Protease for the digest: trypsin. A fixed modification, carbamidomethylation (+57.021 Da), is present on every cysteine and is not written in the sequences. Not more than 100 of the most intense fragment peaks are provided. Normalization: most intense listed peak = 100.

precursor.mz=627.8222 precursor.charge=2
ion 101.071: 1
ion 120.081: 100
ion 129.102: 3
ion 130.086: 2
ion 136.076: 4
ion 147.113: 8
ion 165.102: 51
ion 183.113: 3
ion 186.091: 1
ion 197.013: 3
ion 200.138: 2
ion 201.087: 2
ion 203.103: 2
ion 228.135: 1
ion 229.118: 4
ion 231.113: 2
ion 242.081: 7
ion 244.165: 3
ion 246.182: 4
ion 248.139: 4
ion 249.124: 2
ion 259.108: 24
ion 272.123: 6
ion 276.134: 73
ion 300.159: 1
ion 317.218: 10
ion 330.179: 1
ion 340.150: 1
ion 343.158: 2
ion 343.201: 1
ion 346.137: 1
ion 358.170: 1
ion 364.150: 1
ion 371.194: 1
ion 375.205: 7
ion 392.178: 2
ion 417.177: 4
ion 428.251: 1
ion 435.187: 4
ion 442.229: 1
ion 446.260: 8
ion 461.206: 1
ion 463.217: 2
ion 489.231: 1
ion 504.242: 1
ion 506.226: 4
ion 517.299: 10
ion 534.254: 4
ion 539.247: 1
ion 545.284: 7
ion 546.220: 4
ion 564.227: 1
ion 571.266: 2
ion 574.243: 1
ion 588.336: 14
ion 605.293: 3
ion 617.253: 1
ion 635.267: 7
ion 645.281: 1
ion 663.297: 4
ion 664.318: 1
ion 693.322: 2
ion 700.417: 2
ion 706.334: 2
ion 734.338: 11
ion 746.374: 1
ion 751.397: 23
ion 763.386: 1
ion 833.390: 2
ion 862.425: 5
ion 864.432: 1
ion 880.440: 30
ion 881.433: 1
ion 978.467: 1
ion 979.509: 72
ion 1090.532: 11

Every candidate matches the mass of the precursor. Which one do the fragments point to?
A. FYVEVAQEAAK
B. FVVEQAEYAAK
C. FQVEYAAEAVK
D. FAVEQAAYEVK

C: FQVEYAAEAVK. Matching the b and y ions to the spectrum gives 2 for A, 1 for B, 12 for C and 2 for D.

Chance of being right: 99%
Interpreted peaks: Imm-Q (101.07) | Imm-F (120.08) | y1-H2O (129.10) | y1-NH3 (130.09) | Imm-Y (136.08) | y1 (147.11) | internal QV-CO (200.14) | internal AE (201.09) | internal QV (228.14) | internal VE (229.12) | y2 (246.18) | a2 (248.14) | b2-NH3 (259.11) | internal AAE (272.12) | b2 (276.13) | y3 (317.22) | internal EYA-H2O (346.14) | internal EYA (364.15) | internal AEAV (371.19) | b3 (375.21) | internal VEY (392.18) | y4-H2O (428.25) | internal EYAA (435.19) | y4 (446.26) | internal VEYA (463.22) | b4 (504.24) | y5 (517.30) | y10-H2O²⁺ (545.28) | y6 (588.34) | y7 (751.40) | y8-H2O (862.43) | y8 (880.44) | y9 (979.51)